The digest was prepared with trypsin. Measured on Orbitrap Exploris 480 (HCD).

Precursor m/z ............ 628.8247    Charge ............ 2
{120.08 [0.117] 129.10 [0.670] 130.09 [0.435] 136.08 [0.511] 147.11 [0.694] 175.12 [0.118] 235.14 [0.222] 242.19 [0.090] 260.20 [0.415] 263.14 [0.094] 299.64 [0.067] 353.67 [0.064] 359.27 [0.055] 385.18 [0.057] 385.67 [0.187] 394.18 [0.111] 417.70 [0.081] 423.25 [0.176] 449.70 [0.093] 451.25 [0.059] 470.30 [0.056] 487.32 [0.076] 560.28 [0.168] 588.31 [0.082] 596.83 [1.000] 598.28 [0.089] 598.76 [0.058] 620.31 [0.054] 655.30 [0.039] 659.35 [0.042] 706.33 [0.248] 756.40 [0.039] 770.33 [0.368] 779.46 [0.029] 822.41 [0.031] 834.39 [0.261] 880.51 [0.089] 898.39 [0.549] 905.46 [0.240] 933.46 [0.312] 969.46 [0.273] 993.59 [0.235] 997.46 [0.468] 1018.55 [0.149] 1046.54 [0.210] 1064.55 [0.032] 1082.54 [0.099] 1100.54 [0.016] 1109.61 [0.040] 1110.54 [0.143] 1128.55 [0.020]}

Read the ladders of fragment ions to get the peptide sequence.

The 2+ precursor at m/z 628.8247 corresponds to a neutral mass of 1255.635 Da.

y series from the C-terminal end, starting value H2O + H+ (19.018):
y1 147.11: +128.09 = K
y2 260.20: +113.09 = L/I
y3 359.27: +99.07 = V
y4 487.32: +128.05 = Q
y? 1100.54: +613.22 = a gap (residues unknown)
Going from the last y ion to the whole peptide (MH+): 156.10 = R

From a start of one proton (1.007), the b ions read from the N-terminal end:
b? 451.25: +450.24 = a gap (residues unknown)
b? 598.28: +147.03 = M(+15.99)
b? 655.30: +57.02 = G
b? 770.33: +115.03 = maybe D
b? 898.39: +128.06 = Q
b? 997.46: +99.07 = V
b? 1110.54: +113.08 = L/I
What is left from the last b ion to MH+ less water: 128.09 = K

Across the two ladders, b 451.25 to the complement of y 1100.54: 294.14 = maybe F + F

Result: R<gap 294.14>M[Oxidation]G<gap 115.03>QVLK, incomplete where a mass is shown. Leu and Ile weigh the same, so both are written L.

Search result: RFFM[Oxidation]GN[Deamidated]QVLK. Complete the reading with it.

The gap of 294.14 is FF, calculated 294.137.
The gap of 115.03 is N[Deamidated], calculated 115.027.
Its calculated mass is 1255.638 Da, and the precursor gives 1255.635.

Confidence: 99%
Marked peaks: 120.08 -> imm. F, 129.10 -> y1-18, 130.09 -> y1-17, 147.11 -> y1, 242.19 -> y2-18, 260.20 -> y2, 359.27 -> y3, 385.67 -> b6^2+, 423.25 -> a3, 449.70 -> b7^2+, 451.25 -> b3, 470.30 -> y4-17, 487.32 -> y4, 596.83 -> precursor-64^2+, 598.28 -> b4, 620.31 -> precursor-17^2+, 655.30 -> b5, 706.33 -> b6-64, 770.33 -> b6, 834.39 -> b7-64, 898.39 -> b7, 933.46 -> b8-64, 969.46 -> a8, 997.46 -> b8, 1046.54 -> b9-64, 1082.54 -> a9, 1100.54 -> y9, 1110.54 -> b9